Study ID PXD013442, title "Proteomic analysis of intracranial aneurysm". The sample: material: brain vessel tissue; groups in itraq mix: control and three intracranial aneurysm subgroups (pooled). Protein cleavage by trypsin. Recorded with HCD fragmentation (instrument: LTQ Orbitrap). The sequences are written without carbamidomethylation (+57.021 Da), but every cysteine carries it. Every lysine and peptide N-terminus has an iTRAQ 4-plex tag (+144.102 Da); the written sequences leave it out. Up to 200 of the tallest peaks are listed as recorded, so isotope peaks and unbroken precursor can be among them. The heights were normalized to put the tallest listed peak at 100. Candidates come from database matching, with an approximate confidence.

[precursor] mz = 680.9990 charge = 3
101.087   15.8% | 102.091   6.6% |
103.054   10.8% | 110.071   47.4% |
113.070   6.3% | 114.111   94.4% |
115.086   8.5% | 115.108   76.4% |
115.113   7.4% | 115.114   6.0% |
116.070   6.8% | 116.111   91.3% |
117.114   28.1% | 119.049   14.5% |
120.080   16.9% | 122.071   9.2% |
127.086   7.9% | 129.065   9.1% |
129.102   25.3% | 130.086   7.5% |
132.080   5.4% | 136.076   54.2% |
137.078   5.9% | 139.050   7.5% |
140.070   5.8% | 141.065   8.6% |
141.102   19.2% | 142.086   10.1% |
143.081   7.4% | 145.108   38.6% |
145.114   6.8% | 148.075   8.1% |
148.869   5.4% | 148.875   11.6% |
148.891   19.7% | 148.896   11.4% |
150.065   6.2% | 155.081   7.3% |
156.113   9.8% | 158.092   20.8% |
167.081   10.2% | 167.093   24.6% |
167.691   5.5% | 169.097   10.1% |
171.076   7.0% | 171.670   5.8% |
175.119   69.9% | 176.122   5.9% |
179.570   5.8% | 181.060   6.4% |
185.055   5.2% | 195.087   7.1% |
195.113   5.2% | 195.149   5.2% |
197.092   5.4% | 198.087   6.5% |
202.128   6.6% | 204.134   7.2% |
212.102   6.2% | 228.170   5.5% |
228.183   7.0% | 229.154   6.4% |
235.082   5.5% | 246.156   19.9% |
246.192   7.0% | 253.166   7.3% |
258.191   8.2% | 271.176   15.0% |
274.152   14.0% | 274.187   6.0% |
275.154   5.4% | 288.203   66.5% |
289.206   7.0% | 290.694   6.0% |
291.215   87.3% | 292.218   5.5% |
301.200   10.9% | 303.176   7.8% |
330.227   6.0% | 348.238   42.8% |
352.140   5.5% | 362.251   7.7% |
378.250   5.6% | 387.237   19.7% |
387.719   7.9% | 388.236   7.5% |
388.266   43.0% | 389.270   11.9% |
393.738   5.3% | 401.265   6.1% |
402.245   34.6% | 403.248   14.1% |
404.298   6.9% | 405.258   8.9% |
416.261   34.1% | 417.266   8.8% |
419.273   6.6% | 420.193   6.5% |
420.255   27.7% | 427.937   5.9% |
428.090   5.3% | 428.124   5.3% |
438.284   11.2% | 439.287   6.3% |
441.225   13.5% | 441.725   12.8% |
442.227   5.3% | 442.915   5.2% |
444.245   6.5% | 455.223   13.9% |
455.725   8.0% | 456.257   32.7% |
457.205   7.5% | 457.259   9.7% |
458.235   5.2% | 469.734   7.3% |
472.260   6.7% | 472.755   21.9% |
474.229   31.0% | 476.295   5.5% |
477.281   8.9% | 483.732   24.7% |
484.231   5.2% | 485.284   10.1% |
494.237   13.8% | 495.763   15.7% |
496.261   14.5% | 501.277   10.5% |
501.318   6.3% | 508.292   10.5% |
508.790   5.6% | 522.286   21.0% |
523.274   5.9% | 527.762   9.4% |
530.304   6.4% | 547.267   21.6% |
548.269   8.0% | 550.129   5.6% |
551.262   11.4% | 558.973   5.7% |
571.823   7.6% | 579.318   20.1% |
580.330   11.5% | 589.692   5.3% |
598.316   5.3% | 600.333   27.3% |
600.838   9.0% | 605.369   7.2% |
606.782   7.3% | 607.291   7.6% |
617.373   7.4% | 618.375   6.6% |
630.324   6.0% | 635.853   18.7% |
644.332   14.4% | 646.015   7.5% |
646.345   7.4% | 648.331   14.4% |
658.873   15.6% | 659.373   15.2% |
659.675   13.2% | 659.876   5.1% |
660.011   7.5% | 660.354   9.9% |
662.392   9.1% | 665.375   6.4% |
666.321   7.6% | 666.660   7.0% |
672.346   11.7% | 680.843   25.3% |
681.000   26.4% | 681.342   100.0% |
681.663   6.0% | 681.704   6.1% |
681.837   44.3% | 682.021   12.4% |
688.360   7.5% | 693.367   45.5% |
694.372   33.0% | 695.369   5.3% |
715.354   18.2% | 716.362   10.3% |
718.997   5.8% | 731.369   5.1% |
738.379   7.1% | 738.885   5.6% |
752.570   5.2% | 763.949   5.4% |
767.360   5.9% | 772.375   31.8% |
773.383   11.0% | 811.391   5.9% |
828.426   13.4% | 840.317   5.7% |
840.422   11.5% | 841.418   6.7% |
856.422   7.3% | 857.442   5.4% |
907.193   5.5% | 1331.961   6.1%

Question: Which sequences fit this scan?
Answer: EICPAGHGYTYASSDIR
Confidence in the match: 90%

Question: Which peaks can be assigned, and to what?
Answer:
* 110.071 = imm H
* 114.111 = reporter ion
* 115.108 = reporter ion
* 115.113 = reporter ion
* 115.114 = reporter ion
* 116.111 = reporter ion
* 117.114 = reporter ion
* 136.076 = imm Y
* 137.078 = imm Y iso1
* 145.108 = intact tag
* 158.092 = y1-NH3
* 175.119 = y1
* 176.122 = y1 iso1
* 246.156 = a1
* 271.176 = y2-NH3
* 274.152 = b1
* 275.154 = b1 iso1
* 288.203 = y2
* 289.206 = y2 iso1
* 387.237 = b2
* 455.223 = b7^2
* 455.725 = b7^2 iso1
* 483.732 = b8^2
* 484.231 = b8^2 iso1
* 547.267 = b3
* 548.269 = b3 iso1
* 606.782 = b10-H2O^2
* 630.324 = y6-H2O
* 648.331 = y6
* 715.354 = b5
* 716.362 = b5 iso1
* 772.375 = b6
* 773.383 = b6 iso1
* 811.391 = y7

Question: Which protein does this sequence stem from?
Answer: Latent-transforming growth factor beta-binding protein 2 (LTBP2, Q14767), residues 722 to 738.

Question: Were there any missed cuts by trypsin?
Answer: Missed cleavages: none.